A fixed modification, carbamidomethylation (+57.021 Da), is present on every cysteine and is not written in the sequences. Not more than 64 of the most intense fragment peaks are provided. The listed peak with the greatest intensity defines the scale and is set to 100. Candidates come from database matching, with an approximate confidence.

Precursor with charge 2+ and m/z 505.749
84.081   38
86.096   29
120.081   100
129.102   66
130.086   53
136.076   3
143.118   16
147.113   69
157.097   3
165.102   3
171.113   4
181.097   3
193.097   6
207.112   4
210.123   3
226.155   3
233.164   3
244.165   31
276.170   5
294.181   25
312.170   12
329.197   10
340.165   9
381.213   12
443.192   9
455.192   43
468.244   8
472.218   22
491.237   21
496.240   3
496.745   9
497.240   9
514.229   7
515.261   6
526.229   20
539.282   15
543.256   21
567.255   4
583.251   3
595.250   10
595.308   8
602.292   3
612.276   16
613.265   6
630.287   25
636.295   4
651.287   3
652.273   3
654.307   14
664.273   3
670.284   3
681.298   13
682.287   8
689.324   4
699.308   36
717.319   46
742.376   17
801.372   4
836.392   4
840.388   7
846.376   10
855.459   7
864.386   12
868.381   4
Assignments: 147.113 -> y1 +K, 294.181 -> y2 +F, 381.213 -> y3 +S, 496.240 -> y4 +N[+0.9840], 515.261 -> b4, 630.287 -> b5 +N[+0.9840], 717.319 -> b6 +S, 864.386 -> b7 +F, 129.102 -> y1-H2O, 130.086 -> y1-NH3, 276.170 -> y2-H2O, 612.276 -> b5-H2O, 613.265 -> b5-NH3, 699.308 -> b6-H2O, 846.376 -> b7-H2O, 602.292 -> a5, 689.324 -> a6, 836.392 -> a7, 496.745 -> parent-H2O++, 497.240 -> parent-NH3++, 84.081 -> Imm-K-NH3, 86.096 -> Imm-L/I, 120.081 -> Imm-F
Candidate sequences: {"[+42.0106]-DLIMN[+0.9840]SFK": "98%"}
Calculated monoisotopic mass: 1009.4790 Da
Explained intensity: 60%
Measured neutral mass: 1009.483 Da
Order not fixed by the main ion series: D1-M4

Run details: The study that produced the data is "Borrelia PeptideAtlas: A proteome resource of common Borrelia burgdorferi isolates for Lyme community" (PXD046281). The material is from Borreliella burgdorferi.